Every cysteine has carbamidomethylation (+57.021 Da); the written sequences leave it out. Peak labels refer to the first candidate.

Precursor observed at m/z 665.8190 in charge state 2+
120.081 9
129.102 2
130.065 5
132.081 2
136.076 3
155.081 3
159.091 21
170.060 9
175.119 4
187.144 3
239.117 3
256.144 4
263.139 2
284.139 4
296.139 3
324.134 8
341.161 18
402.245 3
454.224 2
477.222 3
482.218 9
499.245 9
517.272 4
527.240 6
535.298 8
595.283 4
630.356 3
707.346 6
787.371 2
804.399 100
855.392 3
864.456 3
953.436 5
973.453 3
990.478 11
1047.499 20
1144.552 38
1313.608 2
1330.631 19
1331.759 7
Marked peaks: {"120.081": "imm(F)", "155.081": "int PG", "159.091": "imm(W)", "175.119": "y1", "256.144": "a2", "284.139": "b2", "341.161": "b3", "499.245": "a4", "527.240": "b4", "535.298": "y4", "707.346": "y6", "787.371": "y7-NH3", "804.399": "y7", "973.453": "y8-NH3", "990.478": "y8", "1047.499": "y9", "1144.552": "y10", "1330.631": "prec"}
Top hit: WPGWPGDNVFR (99%)
Mods: none
Precursor error: -1.5 ppm
Explained intensity: 76%
Residues whose order the peaks leave open: G6-D7, N8-F10

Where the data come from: Sampled organism(s): Nicotiana benthamiana. The study isolates plant Cajal bodies from Nicotiana benthamiana leaves by fluorescence-activated nuclei and particle sorting of coilin-GFP-labelled particles and profiles them by label-free proteomics against nuclear input and negative-control samples. TurboID proximity labelling with Cajal body proteins as baits, against free TurboID, complements the isolated proteome. The deposited runs are search-engine peak list partitions, each pooling spectra from all samples of one experiment. Sample conditions: material: leaf nuclear fractions and isolated Cajal bodies; extract: fluorescence-activated sorted nuclei and particles, crosslink reversed; method: label-free, Orbitrap Exploris 480, top20 HCD; pooled peak list. Digestion of the proteins employed trypsin. Where isotope peaks gave a fragment's charge, it was converted to its singly charged m/z.